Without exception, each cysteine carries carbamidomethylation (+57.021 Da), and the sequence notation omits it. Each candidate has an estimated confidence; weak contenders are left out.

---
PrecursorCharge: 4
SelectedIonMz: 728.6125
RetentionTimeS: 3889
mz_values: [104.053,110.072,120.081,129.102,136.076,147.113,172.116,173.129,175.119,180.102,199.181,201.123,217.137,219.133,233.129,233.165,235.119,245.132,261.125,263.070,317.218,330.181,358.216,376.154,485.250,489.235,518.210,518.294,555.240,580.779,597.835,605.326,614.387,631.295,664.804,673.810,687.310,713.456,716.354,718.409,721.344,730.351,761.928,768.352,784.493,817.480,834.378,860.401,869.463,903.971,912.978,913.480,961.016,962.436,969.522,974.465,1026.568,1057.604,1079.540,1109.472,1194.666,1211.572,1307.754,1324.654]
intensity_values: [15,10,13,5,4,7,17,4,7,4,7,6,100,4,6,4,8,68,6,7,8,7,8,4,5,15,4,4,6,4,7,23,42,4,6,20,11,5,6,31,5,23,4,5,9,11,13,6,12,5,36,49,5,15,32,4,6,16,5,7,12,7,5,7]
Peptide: HPAPEYHSLQEGLPYLDM[+15.9949]VISETLR - 0.99
Modifications: oxidation on M18
Calculated monoisotopic mass: 2910.4222 Da
Bond coverage: 11 of 24
Source protein: Thromboxane-A synthase (Tbxas1, P36423)
Order taken from the database: H1-P2, A3-Q10, E11-G12, P14-L16, E22-L24
What each peak is:
mz,ion
175.119,y1
518.294,y4
605.326,y5
718.409,y6
817.480,y7
1079.540,y9
235.119,b2
580.779,b10++
673.810,b12++
730.351,b13++
974.465,b17++
664.804,b12-H2O++
721.344,b13-H2O++
376.154,internal-LDM[+15.9949]
489.235,internal-PYLD
104.053,imm M
110.072,imm H
136.076,imm Y
Probable co-eluting peptide: MLISSEDVLHSWAVPSLGLK (3+, m/z 728.06): y1 147.113, b2 245.132, y3 317.218, b3 358.216, y6 614.387, y7 713.456, y8 784.493, y10 1057.604, y11 1194.666, y12 1307.754

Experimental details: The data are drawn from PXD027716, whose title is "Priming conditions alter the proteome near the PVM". Organism: Mus musculus. Recorded for this sample: strain: T. gondii ME49 expressing GFP and luciferase; material: bone marrow-derived dendritic cells; treatment: Toxoplasma gondii infection; time: 2 h post-infection. The proteins underwent trypsin digestion. The instrument was Q Exactive HF, and the fragmentation method was HCD.